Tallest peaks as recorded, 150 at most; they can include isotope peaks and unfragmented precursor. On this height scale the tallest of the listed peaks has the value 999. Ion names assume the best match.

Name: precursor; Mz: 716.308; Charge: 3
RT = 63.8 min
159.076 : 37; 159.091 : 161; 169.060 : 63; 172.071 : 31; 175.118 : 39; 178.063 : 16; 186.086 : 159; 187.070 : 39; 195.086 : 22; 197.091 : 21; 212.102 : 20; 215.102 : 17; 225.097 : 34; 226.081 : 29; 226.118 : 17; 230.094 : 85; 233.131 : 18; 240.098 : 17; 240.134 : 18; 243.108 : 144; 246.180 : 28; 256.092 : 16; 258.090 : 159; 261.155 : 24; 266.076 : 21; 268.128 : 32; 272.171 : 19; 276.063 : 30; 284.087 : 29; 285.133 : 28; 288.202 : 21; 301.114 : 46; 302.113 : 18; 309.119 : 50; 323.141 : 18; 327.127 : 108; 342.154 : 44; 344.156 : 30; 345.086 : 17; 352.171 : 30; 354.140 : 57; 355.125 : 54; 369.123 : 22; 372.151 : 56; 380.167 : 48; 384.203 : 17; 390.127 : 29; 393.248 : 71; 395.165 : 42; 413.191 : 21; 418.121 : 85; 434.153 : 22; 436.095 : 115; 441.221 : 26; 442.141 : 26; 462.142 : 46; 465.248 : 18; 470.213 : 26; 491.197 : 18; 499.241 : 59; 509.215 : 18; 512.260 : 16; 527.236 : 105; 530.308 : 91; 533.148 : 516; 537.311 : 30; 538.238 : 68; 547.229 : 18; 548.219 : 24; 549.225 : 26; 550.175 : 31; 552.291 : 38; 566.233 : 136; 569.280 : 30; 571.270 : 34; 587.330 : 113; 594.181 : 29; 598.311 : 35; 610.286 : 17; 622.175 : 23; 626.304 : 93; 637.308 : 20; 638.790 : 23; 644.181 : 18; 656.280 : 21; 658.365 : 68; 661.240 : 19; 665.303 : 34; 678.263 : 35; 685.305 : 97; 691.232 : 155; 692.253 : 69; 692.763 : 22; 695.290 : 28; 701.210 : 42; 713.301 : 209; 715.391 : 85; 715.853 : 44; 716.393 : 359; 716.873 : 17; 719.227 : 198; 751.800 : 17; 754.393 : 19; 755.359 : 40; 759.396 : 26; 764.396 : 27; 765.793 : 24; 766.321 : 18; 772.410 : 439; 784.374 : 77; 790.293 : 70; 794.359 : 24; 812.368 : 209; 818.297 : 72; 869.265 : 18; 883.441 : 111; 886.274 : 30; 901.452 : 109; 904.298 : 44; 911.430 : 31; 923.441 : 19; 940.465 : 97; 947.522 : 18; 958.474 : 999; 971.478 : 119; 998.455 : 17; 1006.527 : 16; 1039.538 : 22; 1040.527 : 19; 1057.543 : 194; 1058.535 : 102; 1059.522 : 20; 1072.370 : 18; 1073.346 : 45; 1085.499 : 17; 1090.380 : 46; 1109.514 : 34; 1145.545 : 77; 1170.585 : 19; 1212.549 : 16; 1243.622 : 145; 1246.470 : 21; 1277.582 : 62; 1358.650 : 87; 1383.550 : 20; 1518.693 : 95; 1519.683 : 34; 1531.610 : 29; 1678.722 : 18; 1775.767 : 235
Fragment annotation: y2 = 246.180 | y3 = 393.248 | y4 = 530.308 | y5 = 587.330 | y6 = 658.365 | y8 = 772.410 | y9 = 901.452 | y10 = 958.474 | y11 = 1057.543 | y12 = 1243.622 | y13 = 1358.650 | y14 = 1518.693 | y15 = 1678.722 | y16 = 1775.767 | b2 = 186.086 | b3 = 243.108 | b4 = 372.151 | b8 = 904.298 | b9 = 1090.380 | b11 = 1246.470 | y9-H2O = 883.441 | y10-H2O = 940.465 | y11-H2O = 1039.538 | y11-NH3 = 1040.527 | b2-NH3 = 169.060 | b3-H2O = 225.097 | b3-NH3 = 226.081 | b4-H2O = 354.140 | b4-NH3 = 355.125 | b8-H2O = 886.274 | b9-H2O = 1072.370 | b9-NH3 = 1073.346 | a4 = 344.156 | internal-GE-CO = 159.076 | internal-NG = 172.071 | internal-GE = 187.070 | internal-GH = 195.086 | internal-PC(+57.02)-CO = 230.094 | internal-PC(+57.02) = 258.090 | internal-C(+57.02)D = 276.063 | internal-HF = 285.133 | internal-NGE = 301.114 | internal-DW = 302.113 | internal-GHF = 342.154 | internal-HFV = 384.203 | internal-AGHF = 413.191 | internal-PC(+57.02)C(+57.02) = 418.121 | internal-C(+57.02)C(+57.02)D = 436.095 | internal-GHFV = 441.221 | internal-C(+57.02)DW = 462.142 | internal-PC(+57.02)C(+57.02)D = 533.148 | internal-C(+57.02)C(+57.02)DW = 622.175 | internal-PC(+57.02)C(+57.02)DW = 719.227 | internal-PC(+57.02)C(+57.02)DWV = 818.297 | Imm-W = 159.091
Match: ANGEPC(+57.02)C(+57.02)DWVGEGGAGHFVK
Conf.: very strong
Modified residues: carbamidomethylation on C6 and carbamidomethylation on C7
Molecular formula: C91H131N27O30S2
Cleavages seen: 16 of 19
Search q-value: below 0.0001
Protein: 6-phosphogluconate dehydrogenase, decarboxylating (g.11512, A0A1B6F0W7)
Residues: 165-184
Neutral mass: 2145.902 Da
Order taken from the database: A1-N2, V19-K20

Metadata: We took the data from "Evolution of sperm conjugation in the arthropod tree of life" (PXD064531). The sample: organism: Cuerna striata; material: spermatostyles (pooled from several males); extract: SDS-PAGE gel slice, in-gel tryptic digest; fraction: gel slice 3. The proteins underwent trypsin digestion. Instrument: Orbitrap Fusion Lumos.